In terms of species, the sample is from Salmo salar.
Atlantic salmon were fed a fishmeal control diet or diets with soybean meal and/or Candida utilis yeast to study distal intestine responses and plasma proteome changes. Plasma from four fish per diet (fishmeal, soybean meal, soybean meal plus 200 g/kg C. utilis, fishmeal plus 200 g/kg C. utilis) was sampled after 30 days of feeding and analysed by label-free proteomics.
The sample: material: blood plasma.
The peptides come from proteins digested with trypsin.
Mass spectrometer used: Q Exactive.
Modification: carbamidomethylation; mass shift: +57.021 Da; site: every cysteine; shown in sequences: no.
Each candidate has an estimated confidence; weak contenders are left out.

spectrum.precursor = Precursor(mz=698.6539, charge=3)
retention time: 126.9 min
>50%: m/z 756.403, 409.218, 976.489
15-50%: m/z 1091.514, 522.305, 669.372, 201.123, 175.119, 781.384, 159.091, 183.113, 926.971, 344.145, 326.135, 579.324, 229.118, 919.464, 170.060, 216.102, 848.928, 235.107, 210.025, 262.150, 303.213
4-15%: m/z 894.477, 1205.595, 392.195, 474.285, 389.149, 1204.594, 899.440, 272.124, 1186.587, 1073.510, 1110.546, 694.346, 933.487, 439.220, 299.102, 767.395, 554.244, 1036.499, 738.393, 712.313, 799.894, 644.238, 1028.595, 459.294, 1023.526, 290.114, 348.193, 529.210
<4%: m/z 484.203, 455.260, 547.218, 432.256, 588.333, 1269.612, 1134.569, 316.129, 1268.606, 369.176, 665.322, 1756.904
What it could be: {"EVDLDGTCLDGYSFIFSR": "almost certain"}
Modifications: only the fixed ones; Chemical formula: C92H136N22O32S; Matched intensity: 61%; Cleavages seen: 12 of 17; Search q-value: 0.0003; Measured neutral mass: 2092.940 Da; Stretches of unproven order: E1-V2, L4-C8
Fragment assignments: 175.119 [y1], 201.123 [a2], 229.118 [b2], 235.107 [internal-SF], 262.150 [y2], 326.135 [b3-H2O], 344.145 [b3], 348.193 [internal-SFI], 389.149 [internal-CLD], 392.195 [y3-NH3], 409.218 [y3], 439.220 [b4-H2O], 522.305 [y4], 554.244 [b5-H2O], 669.372 [y5], 712.313 [b7-H2O], 738.393 [y6-H2O], 756.403 [y6], 919.464 [y7], 976.489 [y8], 1073.510 [y9-H2O], 1091.514 [y9], 1186.587 [y10-H2O], 1204.594 [y10], 1205.595 [y10 M+1]